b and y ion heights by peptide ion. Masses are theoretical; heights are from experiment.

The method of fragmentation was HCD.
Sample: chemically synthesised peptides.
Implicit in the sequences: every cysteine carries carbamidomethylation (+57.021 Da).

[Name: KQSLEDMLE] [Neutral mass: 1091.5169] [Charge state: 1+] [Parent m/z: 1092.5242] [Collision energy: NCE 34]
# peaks
* 148.0604 -> 3 "y1"
* 257.1608 -> 49 "b2"
* 261.1445 -> 13 "y2"
* 344.1928 -> 31 "b3"
* 392.1850 -> 6 "y3"
* 457.2769 -> 39 "b4"
* 586.3195 -> 66 "b5"
* 701.3464 -> 100 "b6"
* 832.3869 -> 77 "b7"
* 945.4710 -> 76 "b8"

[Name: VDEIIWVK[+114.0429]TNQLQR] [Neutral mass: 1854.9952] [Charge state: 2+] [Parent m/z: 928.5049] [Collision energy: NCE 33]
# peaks
* 175.1190 -> 8 "y1"
* 215.1026 -> 23 "b2"
* 303.1775 -> 5 "y2"
* 344.1452 -> 68 "b3"
* 416.2616 -> 6 "y3"
* 457.2293 -> 35 "b4"
* 501.2780 -> 3 "y7(2+)"
* 544.3202 -> 5 "y4"
* 550.8122 -> 4 "y8(2+)"
* 570.3134 -> 8 "b5"
* 643.8518 -> 6 "y9(2+)"
* 658.3631 -> 11 "y5"
* 700.3939 -> 3 "y10(2+)"
* 756.3926 -> 6 "b6"
* 759.4108 -> 33 "y6"
* 855.4611 -> 3 "b7"
* 1001.5486 -> 65 "y7"
* 1097.5990 -> 2 "b8"
* 1100.6171 -> 59 "y8"
* 1286.6964 -> 100 "y9"
* 1399.7805 -> 35 "y10"
* 1512.8645 -> 2 "y11"

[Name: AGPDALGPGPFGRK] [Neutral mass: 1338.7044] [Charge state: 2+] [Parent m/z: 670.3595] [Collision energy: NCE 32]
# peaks
* 129.0659 -> 1 "b2"
* 147.1128 -> 2 "y1"
* 226.1186 -> 2 "b3"
* 341.1456 -> 14 "b4"
* 360.2354 -> 5 "y3"
* 379.7190 -> 3 "y7(2+)"
* 408.2298 -> 10 "y8(2+)"
* 412.1827 -> 17 "b5"
* 464.7718 -> 2 "y9(2+)"
* 500.2903 -> 10 "y10(2+)"
* 525.2667 -> 7 "b6"
* 582.2882 -> 4 "b7"
* 597.3067 -> 3 "b13(2+)"
* 604.3566 -> 6 "y5"
* 606.3302 -> 25 "y12(2+)"
* 634.8409 -> 14 "y13(2+)"
* 661.3780 -> 9 "y6"
* 758.4308 -> 51 "y7"
* 815.4523 -> 100 "y8"
* 928.5363 -> 33 "y9"
* 999.5734 -> 13 "y10"
* 1114.6003 -> 6 "y11"
* 1211.6531 -> 3 "y12"

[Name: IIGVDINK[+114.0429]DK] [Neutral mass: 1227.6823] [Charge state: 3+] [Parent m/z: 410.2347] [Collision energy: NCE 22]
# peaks
* 147.1128 -> 7 "y1"
* 227.1754 -> 54 "b2"
* 262.1397 -> 30 "y2"
* 284.1969 -> 6 "b3"
* 309.6639 -> 6 "y4(2+)"
* 366.2060 -> 11 "y5(2+)"
* 383.2653 -> 3 "b4"
* 423.7194 -> 19 "y6(2+)"
* 473.2536 -> 31 "y7(2+)"
* 498.2922 -> 48 "b5"
* 501.7644 -> 86 "y8(2+)"
* 504.2776 -> 42 "y3"
* 558.3064 -> 62 "y9(2+)"
* 611.3763 -> 6 "b6"
* 618.3206 -> 91 "y4"
* 725.4192 -> 2 "b7"
* 731.4046 -> 26 "y5"
* 846.4316 -> 100 "y6"
* 945.5000 -> 5 "y7"
* 1002.5214 -> 10 "y8"

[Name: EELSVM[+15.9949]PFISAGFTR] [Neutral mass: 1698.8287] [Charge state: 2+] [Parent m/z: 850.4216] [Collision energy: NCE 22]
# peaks
* 175.1190 -> 1 "y1"
* 259.0925 -> 10 "b2"
* 276.1666 -> 2 "y2"
* 372.1765 -> 7 "b3"
* 459.2086 -> 5 "b4"
* 480.2565 -> 5 "y4"
* 498.2691 -> 2 "y9(2+)"
* 551.2936 -> 4 "y5"
* 558.2770 -> 7 "b5"
* 571.7868 -> 14 "y10(2+)"
* 621.3210 -> 4 "y11(2+)"
* 638.3256 -> 27 "y6"
* 664.8370 -> 5 "y12(2+)"
* 705.3124 -> 19 "b6"
* 721.3790 -> 17 "y13(2+)"
* 751.4097 -> 6 "y7"
* 898.4781 -> 3 "y8"
* 949.4335 -> 1 "b8"
* 995.5309 -> 100 "y9"
* 1062.5176 -> 5 "b9"
* 1142.5663 -> 50 "y10"
* 1241.6348 -> 10 "y11"
* 1328.6667 -> 14 "y12"
* 1441.7509 -> 2 "y13"

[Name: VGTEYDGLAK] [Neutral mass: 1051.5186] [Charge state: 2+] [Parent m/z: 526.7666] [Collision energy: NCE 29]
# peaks
* 147.1128 -> 12 "y1"
* 157.0972 -> 25 "b2"
* 258.1448 -> 10 "b3"
* 388.2554 -> 25 "y4"
* 503.2824 -> 14 "y5"
* 666.3457 -> 84 "y6"
* 795.3883 -> 48 "y7"
* 896.4360 -> 38 "y8"
* 953.4575 -> 100 "y9"

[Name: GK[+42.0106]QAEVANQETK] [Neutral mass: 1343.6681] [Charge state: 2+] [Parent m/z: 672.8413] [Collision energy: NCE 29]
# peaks
* 147.1128 -> 6 "y1"
* 228.1343 -> 100 "b2"
* 248.1605 -> 13 "y2"
* 356.1928 -> 37 "b3"
* 377.2031 -> 8 "y3"
* 427.2299 -> 19 "b4"
* 505.2617 -> 9 "y4"
* 556.2726 -> 10 "b5"
* 559.2778 -> 6 "y10(2+)"
* 599.7886 -> 2 "b11(2+)"
* 619.3046 -> 26 "y5"
* 644.3306 -> 4 "y11(2+)"
* 655.3409 -> 15 "b6"
* 690.3417 -> 61 "y6"
* 726.3781 -> 2 "b7"
* 789.4101 -> 45 "y7"
* 918.4527 -> 46 "y8"
* 989.4898 -> 75 "y9"
* 1117.5483 -> 50 "y10"
* 1198.5698 -> 1 "b11"

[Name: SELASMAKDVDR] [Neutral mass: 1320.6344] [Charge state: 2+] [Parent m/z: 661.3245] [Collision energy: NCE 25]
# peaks
* 175.1190 -> 40 "y1"
* 217.0819 -> 40 "b2"
* 330.1660 -> 40 "b3"
* 389.2143 -> 20 "y3"
* 461.2266 -> 20 "y8(2+)"
* 496.7451 -> 40 "y9(2+)"
* 553.2872 -> 100 "y10(2+)"
* 632.3362 -> 20 "y5"
* 703.3734 -> 40 "y6"
* 834.4138 -> 40 "y7"
* 921.4459 -> 60 "y8"
* 992.4830 -> 40 "y9"

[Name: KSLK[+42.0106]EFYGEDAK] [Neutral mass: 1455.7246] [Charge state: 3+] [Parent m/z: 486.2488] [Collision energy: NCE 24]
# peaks
* 147.1128 -> 3 "y1"
* 216.1343 -> 1 "b2"
* 218.1499 -> 12 "y2"
* 250.1656 -> 4 "b4(2+)"
* 260.1241 -> 2 "y5(2+)"
* 314.6869 -> 9 "b5(2+)"
* 329.2183 -> 3 "b3"
* 333.1768 -> 6 "y3"
* 341.6558 -> 17 "y6(2+)"
* 388.2211 -> 4 "b6(2+)"
* 415.1900 -> 5 "y7(2+)"
* 462.2195 -> 5 "y4"
* 499.3239 -> 17 "b4"
* 519.2409 -> 100 "y5"
* 564.7640 -> 2 "y9(2+)"
* 628.3665 -> 62 "b5"
* 682.3043 -> 70 "y6"
* 775.4349 -> 52 "b6"
* 829.3727 -> 14 "y7"
* 938.4982 -> 2 "b7"
* 958.4153 -> 3 "y8"

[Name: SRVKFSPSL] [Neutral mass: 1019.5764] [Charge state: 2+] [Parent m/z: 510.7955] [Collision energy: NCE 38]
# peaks
* 132.1019 -> 31 "y1"
* 219.1339 -> 35 "y2"
* 244.1404 -> 23 "b2"
* 309.6897 -> 3 "b5(2+)"
* 316.1867 -> 77 "y3"
* 343.2088 -> 15 "b3"
* 353.2057 -> 17 "b6(2+)"
* 401.7321 -> 26 "b7(2+)"
* 403.2187 -> 11 "y4"
* 445.2481 -> 25 "b8(2+)"
* 471.3038 -> 42 "b4"
* 618.3722 -> 32 "b5"
* 705.4042 -> 100 "b6"
* 777.4505 -> 2 "y7"
* 889.4890 -> 10 "b8"

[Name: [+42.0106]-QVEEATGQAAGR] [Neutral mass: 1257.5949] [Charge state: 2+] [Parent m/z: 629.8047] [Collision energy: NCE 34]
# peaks
* 175.1190 -> 15 "y1"
* 232.1404 -> 40 "y2"
* 270.1448 -> 72 "b2"
* 303.1775 -> 27 "y3"
* 374.2146 -> 37 "y4"
* 399.1874 -> 34 "b3"
* 430.7147 -> 1 "y9(2+)"
* 502.2732 -> 18 "y5"
* 528.2300 -> 21 "b4"
* 559.2947 -> 97 "y6"
* 599.2672 -> 9 "b5"
* 660.3423 -> 100 "y7"
* 700.3148 -> 4 "b6"
* 731.3795 -> 99 "y8"
* 860.4221 -> 99 "y9"
* 956.4319 -> 4 "b9"
* 989.4647 -> 75 "y10"
* 1088.5331 -> 45 "y11"

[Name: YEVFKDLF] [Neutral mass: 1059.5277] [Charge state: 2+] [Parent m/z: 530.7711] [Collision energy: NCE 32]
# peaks
* 166.0863 -> 100 "y1"
* 279.1703 -> 14 "y2"
* 293.1132 -> 98 "b2"
* 392.1816 -> 11 "b3"
* 522.2922 -> 49 "y4"
* 669.3607 -> 52 "y5"
* 768.4291 -> 41 "y6"
* 897.4716 -> 17 "y7"